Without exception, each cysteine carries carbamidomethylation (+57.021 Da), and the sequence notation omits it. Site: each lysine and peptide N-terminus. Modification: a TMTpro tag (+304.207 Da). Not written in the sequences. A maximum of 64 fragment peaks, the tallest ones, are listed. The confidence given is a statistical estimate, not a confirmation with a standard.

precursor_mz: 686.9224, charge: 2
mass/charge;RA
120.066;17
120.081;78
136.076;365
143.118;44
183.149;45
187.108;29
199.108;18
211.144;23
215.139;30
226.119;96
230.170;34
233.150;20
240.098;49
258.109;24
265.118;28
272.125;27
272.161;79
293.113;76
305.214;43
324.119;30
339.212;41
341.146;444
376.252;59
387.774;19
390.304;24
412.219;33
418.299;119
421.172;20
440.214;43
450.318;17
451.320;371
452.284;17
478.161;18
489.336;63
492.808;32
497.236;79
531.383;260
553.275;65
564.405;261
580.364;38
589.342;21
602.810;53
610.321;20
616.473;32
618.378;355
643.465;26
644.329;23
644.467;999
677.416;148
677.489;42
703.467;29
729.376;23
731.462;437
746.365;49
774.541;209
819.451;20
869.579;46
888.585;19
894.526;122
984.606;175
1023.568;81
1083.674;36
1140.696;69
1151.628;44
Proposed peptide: IIIPQDVGLT
ID confidence: 99%
Could also be: -
Chemical formula: C57[13C]7H110N12[15N]2O18
Calculated mass: 1371.8298 Da
Precursor error: +0.3 ppm
Share of listed intensity explained: 42%
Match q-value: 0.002
Source protein: Heat shock 70 kDa protein 12A (Hspa12a, Q8K0U4)
Residues: 504-513
Observed mass: 1371.830 Da
Order not shown by the fragments: P4-Q5
Assigned peaks: 120.066 -> y1, 233.150 -> y2, 729.376 -> y7, 418.299 -> b1, 531.383 -> b2, 644.467 -> b3, 869.579 -> b5, 984.606 -> b6, 1083.674 -> b7, 1140.696 -> b8, 215.139 -> y2-H2O, 272.161 -> y3-H2O, 390.304 -> a1, 616.473 -> a3, 272.125 -> internal-DVG, 341.146 -> internal-PQD, 440.214 -> internal-PQDV, 452.284 -> internal-IIPQ, 497.236 -> internal-PQDVG, 610.321 -> internal-PQDVGL, 305.214 -> intact tag

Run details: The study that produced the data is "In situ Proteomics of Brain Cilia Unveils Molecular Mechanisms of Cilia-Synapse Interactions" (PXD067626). The sample was taken from Mus musculus. Recorded for this sample: extract: streptavidin-enriched biotinylated proteins; fraction: fraction 7. For digestion, trypsin was used. The experiment used HCD for fragmentation.